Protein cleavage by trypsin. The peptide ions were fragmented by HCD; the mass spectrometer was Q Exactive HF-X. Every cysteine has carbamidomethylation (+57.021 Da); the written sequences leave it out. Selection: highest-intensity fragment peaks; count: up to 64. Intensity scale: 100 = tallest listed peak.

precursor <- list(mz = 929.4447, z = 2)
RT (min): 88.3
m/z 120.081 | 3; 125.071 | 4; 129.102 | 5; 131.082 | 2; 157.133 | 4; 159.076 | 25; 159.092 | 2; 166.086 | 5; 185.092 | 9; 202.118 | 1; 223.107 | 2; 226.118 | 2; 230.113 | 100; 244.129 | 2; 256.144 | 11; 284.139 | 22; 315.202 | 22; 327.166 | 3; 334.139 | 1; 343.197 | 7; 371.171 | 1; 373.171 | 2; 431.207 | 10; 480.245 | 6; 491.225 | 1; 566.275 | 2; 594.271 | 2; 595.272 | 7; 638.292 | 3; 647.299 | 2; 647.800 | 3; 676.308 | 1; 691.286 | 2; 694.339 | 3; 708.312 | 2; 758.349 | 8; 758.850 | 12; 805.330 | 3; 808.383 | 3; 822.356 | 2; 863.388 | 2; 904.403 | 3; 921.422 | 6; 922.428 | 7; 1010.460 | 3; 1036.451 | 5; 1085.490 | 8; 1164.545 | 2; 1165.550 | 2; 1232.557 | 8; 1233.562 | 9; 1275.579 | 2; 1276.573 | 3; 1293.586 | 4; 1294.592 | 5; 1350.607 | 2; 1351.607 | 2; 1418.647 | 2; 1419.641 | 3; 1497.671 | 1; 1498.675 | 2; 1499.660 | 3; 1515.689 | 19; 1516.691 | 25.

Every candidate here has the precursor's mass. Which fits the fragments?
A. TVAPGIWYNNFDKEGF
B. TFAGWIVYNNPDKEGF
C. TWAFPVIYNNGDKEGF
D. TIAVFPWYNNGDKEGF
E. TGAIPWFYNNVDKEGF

E (TGAIPWFYNNVDKEGF).

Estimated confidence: 0.99
Fragment annotation: 166.086 y1 | 223.107 y2 | 480.245 y4 | 595.272 y5 | 694.339 y6 | 808.383 y7 | 922.428 y8 | 1085.490 y9 | 1232.557 y10 | 1418.647 y11 | 1515.689 y12 | 758.349 y12 2+ | 159.076 b2 | 230.113 b3 | 343.197 b4 | 1164.545 b10 | 334.139 y3-H2O | 1497.671 y12-H2O | 1498.675 y12-NH3 | 131.082 a2 | 202.118 a3 | 315.202 a4 | 244.129 int. DK | 256.144 int. PW-CO | 284.139 int. PW | 373.171 int. DKE | 431.207 int. PWF | 491.225 int. YNNV | 594.271 int. PWFY | 708.312 int. PWFYN | 822.356 int. PWFYNN | 120.081 Imm-F | 159.092 Imm-W | 758.850 y12 2+ M+1 | 1165.550 b10 M+1 | 1233.562 y10 M+1 | 1419.641 y11 M+1 | 1516.691 y12 M+1